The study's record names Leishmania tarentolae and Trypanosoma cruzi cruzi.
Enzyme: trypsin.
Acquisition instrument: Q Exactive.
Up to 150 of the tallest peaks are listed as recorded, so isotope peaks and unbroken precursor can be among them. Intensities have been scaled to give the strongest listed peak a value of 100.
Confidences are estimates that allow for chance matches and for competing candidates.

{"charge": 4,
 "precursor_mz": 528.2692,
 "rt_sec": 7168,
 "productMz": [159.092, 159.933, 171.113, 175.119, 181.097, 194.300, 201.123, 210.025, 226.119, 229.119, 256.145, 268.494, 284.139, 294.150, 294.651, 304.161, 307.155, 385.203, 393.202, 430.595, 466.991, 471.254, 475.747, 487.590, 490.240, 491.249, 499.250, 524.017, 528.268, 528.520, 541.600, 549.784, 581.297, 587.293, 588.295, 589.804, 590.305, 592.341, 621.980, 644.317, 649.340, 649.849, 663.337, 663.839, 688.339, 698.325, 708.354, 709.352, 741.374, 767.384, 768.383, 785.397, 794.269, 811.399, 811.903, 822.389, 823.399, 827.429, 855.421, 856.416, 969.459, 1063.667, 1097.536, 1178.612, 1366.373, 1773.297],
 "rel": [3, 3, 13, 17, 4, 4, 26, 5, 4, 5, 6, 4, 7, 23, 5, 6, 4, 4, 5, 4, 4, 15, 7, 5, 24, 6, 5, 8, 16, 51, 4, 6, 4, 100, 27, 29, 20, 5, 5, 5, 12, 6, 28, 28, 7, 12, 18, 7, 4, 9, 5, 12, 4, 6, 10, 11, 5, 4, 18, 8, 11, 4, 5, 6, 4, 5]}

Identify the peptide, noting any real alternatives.
DLKNPMRPPEFPTPWER [99%]

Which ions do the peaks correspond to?
175.119 y1, 304.161 y2, 490.240 y3, 587.293 y4, 294.150 y4²⁺, 688.339 y5, 785.397 y6, 393.202 y6²⁺, 229.119 b2, 471.254 b4, 1178.612 b10, 589.804 b10²⁺, 663.337 b11²⁺, 767.384 y6-H2O, 811.399 y13-H2O²⁺, 811.903 y13-NH3²⁺, 581.297 b10-NH3²⁺, 201.123 a2, 524.017 prec-NH3⁴⁺, 528.268 prec⁴⁺, 256.145 internal PW-CO, 284.139 internal PW, 385.203 internal PMR, 708.354 internal PMRPPE, 159.092 W immonium, 294.651 y4²⁺ iso1, 491.249 y3 iso1, 588.295 y4 iso1, 590.305 b10²⁺ iso1, 663.839 b11²⁺ iso1, 709.352 internal PMRPPE iso1, 768.383 y6-H2O iso1